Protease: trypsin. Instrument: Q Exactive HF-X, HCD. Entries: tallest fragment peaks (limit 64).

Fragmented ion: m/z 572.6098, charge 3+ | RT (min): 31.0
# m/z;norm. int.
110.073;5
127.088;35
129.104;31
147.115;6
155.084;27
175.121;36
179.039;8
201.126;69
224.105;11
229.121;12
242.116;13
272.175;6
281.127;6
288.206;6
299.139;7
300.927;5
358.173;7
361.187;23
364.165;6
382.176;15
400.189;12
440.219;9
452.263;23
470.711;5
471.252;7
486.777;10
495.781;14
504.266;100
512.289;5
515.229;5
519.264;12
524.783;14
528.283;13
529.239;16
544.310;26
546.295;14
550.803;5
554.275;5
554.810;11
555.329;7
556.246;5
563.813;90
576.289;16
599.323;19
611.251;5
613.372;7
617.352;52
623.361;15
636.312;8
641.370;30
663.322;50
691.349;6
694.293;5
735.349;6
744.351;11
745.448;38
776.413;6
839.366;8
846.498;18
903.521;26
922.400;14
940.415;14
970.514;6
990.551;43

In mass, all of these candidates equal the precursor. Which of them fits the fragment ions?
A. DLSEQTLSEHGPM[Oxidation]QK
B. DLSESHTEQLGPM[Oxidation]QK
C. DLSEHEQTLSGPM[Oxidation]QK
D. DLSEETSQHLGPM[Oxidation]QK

DLSEHEQTLSGPM[Oxidation]QK, option C.

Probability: 99%
Matched peaks: imm H at 110.073; y1-H2O+ at 129.104; y1+ at 147.115; a2+ at 201.126; b2+ at 229.121; b8++ at 470.711; y5-CH4SO+ at 512.289; y4+ at 519.264; y5+ at 576.289; y6-CH4SO+ at 599.323; y11++ at 636.312; y6+ at 663.322; y13-H2O++ at 735.349; y13++ at 744.351; y7+ at 776.413; b7+ at 839.366; b8-H2O+ at 922.400; b8+ at 940.415
Apparently also in the isolation window: GPSGTKLPMTR/2 at m/z 572.82, with b2+ at 155.084; y1+ at 175.121; b3+ at 242.116; b4+ at 299.139; b5+ at 400.189; y4+ at 504.266; b6+ at 528.283; y5+ at 617.352; b7+ at 641.370; y6+ at 745.448; y7+ at 846.498; y8+ at 903.521; b10+ at 970.514; y9+ at 990.551